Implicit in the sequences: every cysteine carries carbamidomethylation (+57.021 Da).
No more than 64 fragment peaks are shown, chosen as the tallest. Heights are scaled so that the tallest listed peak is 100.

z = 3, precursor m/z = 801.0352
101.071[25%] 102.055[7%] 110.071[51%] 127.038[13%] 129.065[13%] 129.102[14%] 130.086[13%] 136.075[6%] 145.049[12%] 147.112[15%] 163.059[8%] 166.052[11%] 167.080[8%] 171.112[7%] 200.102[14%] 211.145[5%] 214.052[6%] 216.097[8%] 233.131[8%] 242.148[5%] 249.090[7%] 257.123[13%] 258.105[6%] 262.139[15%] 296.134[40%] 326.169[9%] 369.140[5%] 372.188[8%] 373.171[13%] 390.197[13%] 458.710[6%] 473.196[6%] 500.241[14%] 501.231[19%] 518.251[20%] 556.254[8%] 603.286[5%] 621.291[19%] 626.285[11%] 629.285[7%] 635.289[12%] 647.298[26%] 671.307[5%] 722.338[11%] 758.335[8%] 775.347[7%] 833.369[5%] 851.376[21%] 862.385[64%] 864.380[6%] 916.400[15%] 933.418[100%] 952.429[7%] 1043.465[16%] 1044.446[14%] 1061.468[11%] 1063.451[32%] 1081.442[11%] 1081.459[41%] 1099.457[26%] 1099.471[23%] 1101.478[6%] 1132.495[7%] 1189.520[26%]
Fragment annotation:
* 147.112 = y1 +K
* 262.139 = y2 +D
* 390.197 = y3 +Q
* 518.251 = y4 +Q
* 647.298 = y5 +E
* 775.347 = y6 +Q
* 862.385 = y7 +S
* 933.418 = y8 +A
* 1061.468 = y9 +Q
* 1132.495 = y10 +A
* 1189.520 = y11 +G
* 296.134 = b3 +TGH
* 621.291 = b6 +PLD
* 722.338 = b7 +T
* 851.376 = b8 +E
* 952.429 = b9 +T
* 1099.471 = b10 +M[Oxidation]
* 635.289 = b12(2+) +IG
* 129.102 = y1-H2O
* 130.086 = y1-NH3
* 372.188 = y3-H2O
* 373.171 = y3-NH3
* 500.241 = y4-H2O
* 501.231 = y4-NH3
* 629.285 = y5-H2O
* 758.335 = y6-NH3
* 916.400 = y8-NH3
* 458.710 = y8-NH3(2+)
* 1043.465 = y9-H2O
* 1044.446 = y9-NH3
* 603.286 = b6-H2O
* 833.369 = b8-H2O
* 1081.459 = b10-H2O
* 626.285 = b12-H2O(2+)
* 129.065 = GA internal
* 171.112 = IG internal
* 200.102 = AQ internal
* 211.145 = PL internal
* 216.097 = SQ internal
* 242.148 = IGA internal
* 249.090 = TM[Oxidation] internal
* 257.123 = QQ internal
* 258.105 = QE internal
* 326.169 = PLD internal
* 473.196 = SQEQ internal
* 556.254 = PLDTE internal
* 101.071 = Q immonium
* 102.055 = E immonium
* 110.071 = H immonium
Candidate: TGHPLDTETM[Oxidation]IGAQASQEQQDK - 0.99
PTMs: oxidation on M10
Formula: C97H157N29O40S
Calculated mass: 2400.0863 Da
Error: -1.1 ppm
Share of listed intensity explained: 84%
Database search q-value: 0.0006
Order taken from the database: T1-H3, P4-D6

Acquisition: Proteolysis was carried out with trypsin. Tandem mass spectra were obtained on Q Exactive. Where isotope peaks gave a fragment's charge, it was converted to its singly charged m/z.